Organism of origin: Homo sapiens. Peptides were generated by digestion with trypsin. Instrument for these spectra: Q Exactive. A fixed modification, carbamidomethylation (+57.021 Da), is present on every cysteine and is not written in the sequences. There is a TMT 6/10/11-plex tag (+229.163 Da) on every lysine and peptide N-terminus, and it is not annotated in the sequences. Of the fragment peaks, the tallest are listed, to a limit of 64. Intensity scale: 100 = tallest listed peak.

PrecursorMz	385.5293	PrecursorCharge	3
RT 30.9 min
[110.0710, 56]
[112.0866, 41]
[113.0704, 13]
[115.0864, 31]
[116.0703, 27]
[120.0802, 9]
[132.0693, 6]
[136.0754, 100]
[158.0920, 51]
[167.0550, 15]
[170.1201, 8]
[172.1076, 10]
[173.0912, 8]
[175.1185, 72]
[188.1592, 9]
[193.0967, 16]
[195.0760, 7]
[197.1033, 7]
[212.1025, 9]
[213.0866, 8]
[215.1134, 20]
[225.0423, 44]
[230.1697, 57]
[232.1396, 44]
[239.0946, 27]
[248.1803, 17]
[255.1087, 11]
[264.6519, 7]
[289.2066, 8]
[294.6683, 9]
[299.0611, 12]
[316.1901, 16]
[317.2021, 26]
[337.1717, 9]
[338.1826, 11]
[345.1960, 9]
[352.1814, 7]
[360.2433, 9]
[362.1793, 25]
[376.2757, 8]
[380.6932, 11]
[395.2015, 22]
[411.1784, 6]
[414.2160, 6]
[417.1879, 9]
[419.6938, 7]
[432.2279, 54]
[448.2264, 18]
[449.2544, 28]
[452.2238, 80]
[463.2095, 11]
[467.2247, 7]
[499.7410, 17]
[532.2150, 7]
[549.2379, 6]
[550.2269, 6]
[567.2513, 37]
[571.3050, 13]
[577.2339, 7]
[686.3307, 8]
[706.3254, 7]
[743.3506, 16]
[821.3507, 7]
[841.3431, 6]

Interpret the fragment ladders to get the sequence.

The precursor m/z of 385.5293 at charge 3+ translates to a neutral mass of 1153.566 Da.

y series, C-terminal end first, starting from the mass of water plus a proton (19.018):
y1 175.1185: +156.1007 = R
y2 232.1396: +57.0211 = G
y3 395.2015: +163.0619 = Y
y4 452.2238: +57.0223 = G
y5 567.2513: +115.0275 = D
The gap from the last y ion to the whole peptide (MH+) is 587.32, which corresponds to an unresolved gap

The b ions, taken from the N-terminus, build up from a proton (1.007):
b1 317.2021: +316.1948 = S with the terminal +229.16
b2 432.2279: +115.0258 = D

From b 432.2279, y 567.2513 and the neutral mass: 156.10 = R

The peptide comes out as SDRDGYGR, calculated mass 1153.568 Da.

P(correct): 0.99
Annotation:
mz,ion
112.0866,immonium R-NH3
136.0754,immonium Y
158.0920,y1-NH3
175.1185,y1
215.1134,y2-NH3
230.1697,cleaved tag
232.1396,y2
289.2066,a1
294.6683,b3++
317.2021,b1
352.1814,b4++
362.1793,y6++
380.6932,b5++
395.2015,y3
411.1784,y7-NH3++
414.2160,b2-H2O
419.6938,y7++
432.2279,b2
452.2238,y4
549.2379,y5-H2O
550.2269,y5-NH3
567.2513,y5
571.3050,b3-NH3
686.3307,b4-NH3
706.3254,y6-NH3
743.3506,b5-NH3
821.3507,y7-NH3